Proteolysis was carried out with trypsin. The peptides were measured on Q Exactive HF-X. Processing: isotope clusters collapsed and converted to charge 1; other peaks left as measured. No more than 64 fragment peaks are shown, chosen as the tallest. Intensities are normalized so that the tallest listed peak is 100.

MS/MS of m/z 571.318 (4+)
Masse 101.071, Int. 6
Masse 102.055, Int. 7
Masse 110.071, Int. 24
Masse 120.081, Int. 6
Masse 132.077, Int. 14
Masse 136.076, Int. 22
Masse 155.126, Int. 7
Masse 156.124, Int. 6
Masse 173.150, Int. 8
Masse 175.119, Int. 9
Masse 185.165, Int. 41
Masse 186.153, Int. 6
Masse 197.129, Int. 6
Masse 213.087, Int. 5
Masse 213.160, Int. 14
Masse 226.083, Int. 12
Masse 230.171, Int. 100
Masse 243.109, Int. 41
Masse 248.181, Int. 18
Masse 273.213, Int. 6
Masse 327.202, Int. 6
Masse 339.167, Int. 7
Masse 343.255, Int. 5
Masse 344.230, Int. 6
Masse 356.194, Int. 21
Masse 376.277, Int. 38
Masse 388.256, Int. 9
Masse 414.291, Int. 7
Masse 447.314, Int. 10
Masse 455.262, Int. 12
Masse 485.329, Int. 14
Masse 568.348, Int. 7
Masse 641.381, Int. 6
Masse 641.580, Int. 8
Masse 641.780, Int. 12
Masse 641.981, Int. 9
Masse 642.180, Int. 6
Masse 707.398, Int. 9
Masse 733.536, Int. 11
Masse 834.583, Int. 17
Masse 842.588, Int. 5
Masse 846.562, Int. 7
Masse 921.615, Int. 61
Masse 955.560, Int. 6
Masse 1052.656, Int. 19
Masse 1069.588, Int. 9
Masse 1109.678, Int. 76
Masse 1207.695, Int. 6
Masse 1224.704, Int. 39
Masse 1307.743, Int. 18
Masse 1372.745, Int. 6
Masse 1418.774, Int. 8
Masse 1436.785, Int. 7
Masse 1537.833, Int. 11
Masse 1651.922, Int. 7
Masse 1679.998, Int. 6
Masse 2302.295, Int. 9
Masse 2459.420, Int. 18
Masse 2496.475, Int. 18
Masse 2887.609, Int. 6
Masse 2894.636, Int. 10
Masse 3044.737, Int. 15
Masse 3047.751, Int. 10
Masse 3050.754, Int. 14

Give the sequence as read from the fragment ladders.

Precursor m/z = 571.318, charge = 4+, neutral mass = 2281.243 Da.

Start at 19.018 (water plus a proton) and follow the y series from the C-terminus:
y1 376.277: +357.259 = K(+229.16)
y2 733.536: +357.259 = K(+229.16)
y3 834.583: +101.047 = T
y4 921.615: +87.032 = S
y5 1052.656: +131.041 = M
y6 1109.678: +57.022 = G
y7 1224.704: +115.026 = D
From the final y ion to the full peptide (MH+): 1057.55 = a gap of unknown composition

The b series is read from the N-terminus and starts from a proton (1.007):
b2 213.160: +212.153 = a mass that would fit L/I + V
b3 327.202: +114.042 = N
b4 455.262: +128.060 = Q
b5 568.348: +113.086 = L/I

Given the precursor mass, the b ion at 568.348 and the y ion at 1224.704 break bonds that are 490.21 apart: a gap of unknown composition

From these steps alone: [212.153 Da]NQL[490.21 Da]DGMSTK(tmt)K(tmt). I and L are not distinguished.

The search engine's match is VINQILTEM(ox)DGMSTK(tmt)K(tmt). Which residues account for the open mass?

212.153: VI, 212.152 by calculation
490.21: LTEM(ox), 490.210 by calculation
The whole peptide comes to 2281.243 Da, against 2281.243 measured.

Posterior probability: 98%
Peaks accounted for: Q immonium (101.071), E immonium (102.055), a2 (185.165), b2 (213.160), tag ion (230.171), b3 (327.202), int INQ (356.194), y1 (376.277), b4 (455.262), b5 (568.348), y2 (733.536), y3 (834.583), y4 (921.615), y5 (1052.656), y6 (1109.678), y7 (1224.704), y8-CH4SO (1307.743), y9-CH4SO (1436.785), y10-CH4SO (1537.833)